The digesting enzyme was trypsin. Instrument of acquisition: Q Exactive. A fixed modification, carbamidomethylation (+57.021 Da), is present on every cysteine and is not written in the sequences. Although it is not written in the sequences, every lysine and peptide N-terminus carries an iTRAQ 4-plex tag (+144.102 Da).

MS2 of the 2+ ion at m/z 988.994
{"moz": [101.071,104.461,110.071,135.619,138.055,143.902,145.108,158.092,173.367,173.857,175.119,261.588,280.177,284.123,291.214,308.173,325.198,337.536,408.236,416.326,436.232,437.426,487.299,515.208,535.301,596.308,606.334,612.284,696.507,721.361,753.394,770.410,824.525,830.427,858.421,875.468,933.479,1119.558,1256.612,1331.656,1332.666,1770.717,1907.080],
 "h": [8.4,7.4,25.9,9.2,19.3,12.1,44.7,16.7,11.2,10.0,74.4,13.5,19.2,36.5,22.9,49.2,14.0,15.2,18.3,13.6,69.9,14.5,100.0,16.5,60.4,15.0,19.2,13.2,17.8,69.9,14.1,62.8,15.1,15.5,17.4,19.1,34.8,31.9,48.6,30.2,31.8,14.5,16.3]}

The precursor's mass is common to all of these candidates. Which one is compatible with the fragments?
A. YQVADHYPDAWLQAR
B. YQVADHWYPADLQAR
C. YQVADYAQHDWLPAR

Candidate B: YQVADHWYPADLQAR. The matched b and y ions number 10 for A, 12 for B and 7 for C.

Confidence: 99%
Matched peaks: 101.071 [Imm-Q], 110.071 [Imm-H], 145.108 [cleaved tag], 158.092 [y1-NH3], 175.119 [y1], 280.177 [a1], 284.123 [internal-PAD], 308.173 [b1], 408.236 [a2], 436.232 [b2], 487.299 [y4], 535.301 [b3], 596.308 [internal-PADLQA], 606.334 [b4], 721.361 [b5], 753.394 [y7-NH3], 770.410 [y7], 830.427 [a6], 858.421 [b6], 933.479 [y8], 1119.558 [y9], 1256.612 [y10]